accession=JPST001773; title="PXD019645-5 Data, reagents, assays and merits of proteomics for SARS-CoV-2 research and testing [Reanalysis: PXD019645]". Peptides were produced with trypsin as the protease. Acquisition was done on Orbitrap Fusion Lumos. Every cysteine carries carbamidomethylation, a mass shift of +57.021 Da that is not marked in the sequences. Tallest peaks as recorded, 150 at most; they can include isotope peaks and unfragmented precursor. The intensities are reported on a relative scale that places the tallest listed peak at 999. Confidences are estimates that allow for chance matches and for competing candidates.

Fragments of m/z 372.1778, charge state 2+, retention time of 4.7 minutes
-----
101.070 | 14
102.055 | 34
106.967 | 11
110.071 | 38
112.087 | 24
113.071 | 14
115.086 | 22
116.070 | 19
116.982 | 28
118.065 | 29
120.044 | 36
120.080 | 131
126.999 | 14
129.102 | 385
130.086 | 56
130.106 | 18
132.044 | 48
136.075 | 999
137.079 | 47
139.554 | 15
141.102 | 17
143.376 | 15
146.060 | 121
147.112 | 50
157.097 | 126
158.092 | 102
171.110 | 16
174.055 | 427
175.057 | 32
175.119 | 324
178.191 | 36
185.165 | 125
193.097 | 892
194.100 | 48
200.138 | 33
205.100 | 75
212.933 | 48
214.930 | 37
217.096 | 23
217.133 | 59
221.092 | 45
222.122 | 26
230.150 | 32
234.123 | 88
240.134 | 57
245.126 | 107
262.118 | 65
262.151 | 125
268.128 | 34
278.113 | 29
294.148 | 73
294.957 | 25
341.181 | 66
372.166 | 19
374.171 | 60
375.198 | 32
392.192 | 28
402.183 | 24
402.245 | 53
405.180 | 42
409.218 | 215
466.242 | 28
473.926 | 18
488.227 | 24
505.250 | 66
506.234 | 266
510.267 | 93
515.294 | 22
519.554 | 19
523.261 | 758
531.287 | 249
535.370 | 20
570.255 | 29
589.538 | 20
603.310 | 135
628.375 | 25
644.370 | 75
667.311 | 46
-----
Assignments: 175.119 [y1+ +R], 262.151 [y2+ +S], 409.218 [y3+ +F], 466.242 [y4+ +G], 523.261 [y5+ +G], 221.092 [b2+ +GY], 278.113 [b3+ +G], 158.092 [y1-NH3+], 245.126 [y2-NH3+], 392.192 [y3-NH3+], 505.250 [y5-H2O+], 506.234 [y5-NH3+], 193.097 [a2+], 262.118 [internal-GGF], 112.087 [imm. R-NH3], 120.080 [imm. F], 136.075 [imm. Y], 137.079 [imm. Y 13C], 194.100 [a2+ 13C]
Likeliest peptide: GYGGFSR
Reliability: secure
Lower-ranked matches: nothing close
PTMs: none
Calculated monoisotopic mass: 742.3398 Da
Intensity explained: 56%
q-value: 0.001
Neutral mass: 742.341 Da